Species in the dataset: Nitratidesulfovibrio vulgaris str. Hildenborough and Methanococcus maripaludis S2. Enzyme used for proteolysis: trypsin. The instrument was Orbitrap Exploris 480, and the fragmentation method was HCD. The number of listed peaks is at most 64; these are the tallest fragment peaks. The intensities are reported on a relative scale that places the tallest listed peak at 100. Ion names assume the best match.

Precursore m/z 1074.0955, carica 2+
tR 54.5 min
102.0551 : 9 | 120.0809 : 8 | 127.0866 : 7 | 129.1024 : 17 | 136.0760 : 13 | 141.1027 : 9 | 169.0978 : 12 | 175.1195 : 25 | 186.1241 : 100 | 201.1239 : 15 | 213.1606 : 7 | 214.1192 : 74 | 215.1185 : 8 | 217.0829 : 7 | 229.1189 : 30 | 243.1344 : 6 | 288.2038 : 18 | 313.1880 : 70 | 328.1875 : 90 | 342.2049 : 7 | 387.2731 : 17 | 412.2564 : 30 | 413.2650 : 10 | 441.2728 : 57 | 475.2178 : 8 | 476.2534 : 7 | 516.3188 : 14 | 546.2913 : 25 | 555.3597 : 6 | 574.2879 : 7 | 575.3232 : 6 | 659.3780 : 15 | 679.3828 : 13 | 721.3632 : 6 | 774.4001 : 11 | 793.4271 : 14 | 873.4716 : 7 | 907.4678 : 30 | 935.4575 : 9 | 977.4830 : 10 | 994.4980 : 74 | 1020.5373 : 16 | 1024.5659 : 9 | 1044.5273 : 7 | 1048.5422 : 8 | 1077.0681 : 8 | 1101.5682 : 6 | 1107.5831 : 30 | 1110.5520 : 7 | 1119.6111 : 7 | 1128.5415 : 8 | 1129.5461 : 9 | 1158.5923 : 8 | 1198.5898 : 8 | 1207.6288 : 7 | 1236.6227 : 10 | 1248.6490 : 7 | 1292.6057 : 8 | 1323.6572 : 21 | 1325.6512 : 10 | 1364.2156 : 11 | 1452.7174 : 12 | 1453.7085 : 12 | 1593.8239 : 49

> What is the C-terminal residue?
Lysine [K].

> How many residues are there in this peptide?
The peptide has 19 residues.

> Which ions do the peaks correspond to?
| m/z | ion |
|---|---|
| 546.2913 | y5 |
| 659.3780 | y6 |
| 774.4001 | y7 |
| 873.4716 | y8 |
| 1020.5373 | y9 |
| 1119.6111 | y10 |
| 1248.6490 | y11 |
| 1593.8239 | y14 |
| 229.1189 | b2 |
| 328.1875 | b3 |
| 441.2728 | b4 |
| 129.1024 | y1-18 |
| 201.1239 | a2 |
| 475.2178 | int PTFE |
| 574.2879 | int PTFEV |
| 721.3632 | int PTFEVF |
| 102.0551 | Imm-E |
| 120.0809 | Imm-F |

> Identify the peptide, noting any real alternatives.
{"DIVLLPTFEVFVDLPSSQK": "99%"}
Apparently also in the isolation window: NVVVYPYAHLSSDLGSPATAKEILAEIESELSNNYEVLR, charge 4, m/z 1073.56; its peaks: y1 175.1195, b2 214.1192, y2 288.2038, b3 313.1880, y3 387.2731, b4 412.2564, y4 516.3188, b5 575.3232, y5 679.3828, y6 793.4271, y7 907.4678, y8 994.4980, y9 1107.5831, y10 1236.6227, y11 1323.6572